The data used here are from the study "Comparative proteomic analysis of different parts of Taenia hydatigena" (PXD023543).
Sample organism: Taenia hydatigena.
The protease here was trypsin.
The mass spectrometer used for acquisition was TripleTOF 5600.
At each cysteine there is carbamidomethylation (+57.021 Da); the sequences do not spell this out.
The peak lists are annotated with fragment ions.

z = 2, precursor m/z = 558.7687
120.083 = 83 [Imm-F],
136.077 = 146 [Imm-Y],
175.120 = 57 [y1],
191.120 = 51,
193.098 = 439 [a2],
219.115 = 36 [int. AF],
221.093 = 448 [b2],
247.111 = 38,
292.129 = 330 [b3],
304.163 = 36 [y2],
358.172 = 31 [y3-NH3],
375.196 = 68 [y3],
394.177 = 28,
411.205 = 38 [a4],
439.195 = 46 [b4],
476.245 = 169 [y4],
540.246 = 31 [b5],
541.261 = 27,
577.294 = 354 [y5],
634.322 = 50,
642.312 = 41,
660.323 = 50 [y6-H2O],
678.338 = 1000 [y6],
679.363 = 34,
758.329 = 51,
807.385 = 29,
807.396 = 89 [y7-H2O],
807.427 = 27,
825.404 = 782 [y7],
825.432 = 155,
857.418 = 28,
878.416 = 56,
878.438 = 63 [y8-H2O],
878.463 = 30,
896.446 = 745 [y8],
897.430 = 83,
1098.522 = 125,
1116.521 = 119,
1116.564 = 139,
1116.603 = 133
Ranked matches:
* GYAFTTTAER: near certain, 99%
Monoisotopic mass: 1115.5247 Da | Precursor error: -1.7 ppm | Explained intensity: 80% | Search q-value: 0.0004 | Neutral mass: 1115.523 Da | Order not shown by the fragments: G1-Y2